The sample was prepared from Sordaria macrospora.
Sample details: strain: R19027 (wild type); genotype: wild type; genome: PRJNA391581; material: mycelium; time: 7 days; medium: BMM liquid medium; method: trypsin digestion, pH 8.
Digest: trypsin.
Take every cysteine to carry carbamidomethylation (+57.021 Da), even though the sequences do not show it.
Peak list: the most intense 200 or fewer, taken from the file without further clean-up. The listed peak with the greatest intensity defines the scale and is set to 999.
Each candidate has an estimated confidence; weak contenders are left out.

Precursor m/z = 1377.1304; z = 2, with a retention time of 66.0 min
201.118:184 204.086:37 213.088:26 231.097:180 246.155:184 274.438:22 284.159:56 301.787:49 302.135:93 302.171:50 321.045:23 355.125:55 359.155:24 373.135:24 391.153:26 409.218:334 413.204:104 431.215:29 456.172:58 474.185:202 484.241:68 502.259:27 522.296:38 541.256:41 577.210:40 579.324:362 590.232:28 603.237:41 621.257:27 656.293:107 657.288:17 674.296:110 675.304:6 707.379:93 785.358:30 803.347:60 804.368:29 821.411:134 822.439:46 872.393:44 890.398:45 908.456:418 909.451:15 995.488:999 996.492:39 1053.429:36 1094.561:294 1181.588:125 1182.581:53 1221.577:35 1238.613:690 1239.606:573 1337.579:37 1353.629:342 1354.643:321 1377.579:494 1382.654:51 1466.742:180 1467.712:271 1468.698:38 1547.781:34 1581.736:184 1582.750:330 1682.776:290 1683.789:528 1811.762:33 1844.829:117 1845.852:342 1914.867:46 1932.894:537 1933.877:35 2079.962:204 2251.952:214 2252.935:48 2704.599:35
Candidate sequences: {"TVTEAGDFSYTDLDGSVSSNQGLYAR": "almost certain"}
Mods: none
Mass error: -0.1 ppm
Explained intensity: 73%
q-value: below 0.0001
Source protein: Phosphoglucomutase (SMACR_04221, A0A8S8ZTC5)
Position in protein: 460-485
Residues whose order the peaks leave open: T1-T3, G6-D7, A25-R26
Fragment annotation:
TE-H2O internal: 213.088
TE internal: 231.097
y2: 246.155
b3-H2O: 284.159
TEA internal: 302.135
b3: 302.171
TEAG internal: 359.155
EAGD internal: 373.135
y3: 409.218
b4-H2O: 413.204
b4: 431.215
b5-H2O: 484.241
b5: 502.259
y4: 522.296
b6-H2O: 541.256
y5: 579.324
b7-H2O: 656.293
b7: 674.296
b7 isotope: 675.304
y6: 707.379
b8-H2O: 803.347
y7: 821.411
b9-H2O: 890.398
y8: 908.456
y9: 995.488
y9 isotope: 996.492
y10: 1094.561
y11: 1181.588
y11 isotope: 1182.581
y12-NH3: 1221.577
y12: 1238.613
y13: 1353.629
y13 isotope: 1354.643
y14: 1466.742
y15: 1581.736
y15 isotope: 1582.750
y16: 1682.776
y16 isotope: 1683.789
y17: 1845.852
y18-H2O: 1914.867
y18: 1932.894
y19: 2079.962